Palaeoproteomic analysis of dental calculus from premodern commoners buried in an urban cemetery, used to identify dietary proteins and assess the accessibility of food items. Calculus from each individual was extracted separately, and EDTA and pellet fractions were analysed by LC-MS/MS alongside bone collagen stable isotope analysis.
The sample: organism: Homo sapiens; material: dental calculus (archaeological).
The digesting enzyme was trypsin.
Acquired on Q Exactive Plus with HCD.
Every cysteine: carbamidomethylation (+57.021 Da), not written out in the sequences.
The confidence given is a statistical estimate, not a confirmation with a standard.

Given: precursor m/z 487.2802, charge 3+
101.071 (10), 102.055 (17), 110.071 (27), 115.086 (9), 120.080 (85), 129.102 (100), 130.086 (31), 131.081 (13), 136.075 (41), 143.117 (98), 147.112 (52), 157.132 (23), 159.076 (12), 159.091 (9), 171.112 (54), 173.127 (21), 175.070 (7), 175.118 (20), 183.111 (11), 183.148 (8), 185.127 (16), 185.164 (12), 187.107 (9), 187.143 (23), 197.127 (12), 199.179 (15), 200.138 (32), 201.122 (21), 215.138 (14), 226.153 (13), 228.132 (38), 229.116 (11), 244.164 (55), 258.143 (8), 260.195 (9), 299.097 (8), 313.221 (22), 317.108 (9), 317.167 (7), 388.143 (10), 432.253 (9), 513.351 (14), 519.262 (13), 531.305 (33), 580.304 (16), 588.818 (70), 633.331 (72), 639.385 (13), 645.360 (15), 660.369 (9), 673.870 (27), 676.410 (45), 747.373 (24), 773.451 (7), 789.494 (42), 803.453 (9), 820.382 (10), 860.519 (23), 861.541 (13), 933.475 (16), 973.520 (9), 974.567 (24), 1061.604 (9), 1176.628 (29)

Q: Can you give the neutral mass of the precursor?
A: 1458.819 Da, from (m/z − 1.00728) × 3.

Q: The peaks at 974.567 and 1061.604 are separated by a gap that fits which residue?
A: Difference 87.037, in line with serine (S) (residue mass 87.032).

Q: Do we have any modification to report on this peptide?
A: No, there is none to report.

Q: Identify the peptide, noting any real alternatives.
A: IGIDSNALYRLPK
Match confidence: 99%
Competing matches: nothing close

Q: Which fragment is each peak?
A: 129.102 y1-H2O, 130.086 y1-NH3, 136.075 Imm-Y, 143.117 a2, 147.112 y1, 157.132 internal AL-CO, 171.112 b2, 185.127 internal AL, 201.122 internal ID-CO, 226.153 y2-H2O, 229.116 internal ID, 244.164 y2, 299.097 internal DSN-H2O, 317.108 internal DSN, 388.143 internal DSNA, 513.351 y4, 531.305 y9(2+), 580.304 y10-NH3(2+), 588.818 y10(2+), 645.360 y11(2+), 673.870 y12(2+), 676.410 y5, 789.494 y6, 974.567 y8, 1061.604 y9, 1176.628 y10

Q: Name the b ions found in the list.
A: b2.

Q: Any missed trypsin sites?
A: Count: 1. Location: after R10.

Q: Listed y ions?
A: y1, y2, y4, y5, y6, y8, y9, y10, y11 and y12.